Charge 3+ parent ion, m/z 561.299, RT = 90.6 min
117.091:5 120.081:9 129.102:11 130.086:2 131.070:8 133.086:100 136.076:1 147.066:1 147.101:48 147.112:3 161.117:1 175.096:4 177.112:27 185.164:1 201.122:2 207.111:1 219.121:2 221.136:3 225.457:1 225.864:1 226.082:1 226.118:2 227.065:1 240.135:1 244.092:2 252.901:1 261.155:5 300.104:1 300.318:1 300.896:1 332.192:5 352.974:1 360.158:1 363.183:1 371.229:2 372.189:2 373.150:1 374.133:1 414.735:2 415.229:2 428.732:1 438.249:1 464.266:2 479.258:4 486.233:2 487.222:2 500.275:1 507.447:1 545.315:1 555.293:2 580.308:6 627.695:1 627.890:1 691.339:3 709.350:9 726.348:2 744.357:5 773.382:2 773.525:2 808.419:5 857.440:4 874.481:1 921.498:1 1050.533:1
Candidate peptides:
#1 QDFLKEIVETFANK [0.99]
Modified residues: none
Elemental formula: C77H120N18O24
Calculated mass: 1680.8723 Da
Share of listed intensity explained: 28%
Backbone bonds with an ion: 10 of 13
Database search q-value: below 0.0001
Observed mass: 1680.875 Da
Order not shown by the fragments: Q1-D2, F3-K5
What each peak is:
129.102	y1-H2O
709.350	y6
120.081	imm(F)
580.308	y5
332.192	y3
261.155	y2
744.357	b6-NH3
808.419	y7
857.440	b7-NH3
479.258	y4
691.339	y6-H2O
147.112	y1
372.189	b6-H2O^2
487.222	b4-NH3
555.293	p-H2O^3
486.233	b4-H2O
371.229	internal LKE
244.092	b2
130.086	y1-NH3
240.135	y4^2
226.082	b2-H2O
373.150	b3-H2O
227.065	b2-NH3
428.732	b7-H2O^2
1050.533	y9
374.133	b3-NH3
921.498	y8

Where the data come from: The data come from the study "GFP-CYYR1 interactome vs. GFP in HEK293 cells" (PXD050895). The analysed material came from Homo sapiens. GFP-Trap pull-down from transfected HEK293 lysates, on-bead trypsin/LysC digestion, C18 StageTip desalting; nanoLC (50 cm C18, 91 min gradient) on Q Exactive HF-X, data-dependent top-20 HCD, label-free quantification. Recorded for this sample: strain: HEK293; material: cell lysate; extract: GFP-Trap affinity pull-down. The digest was prepared with trypsin. Spectra were acquired by HCD fragmentation; the instrument was Q Exactive HF-X.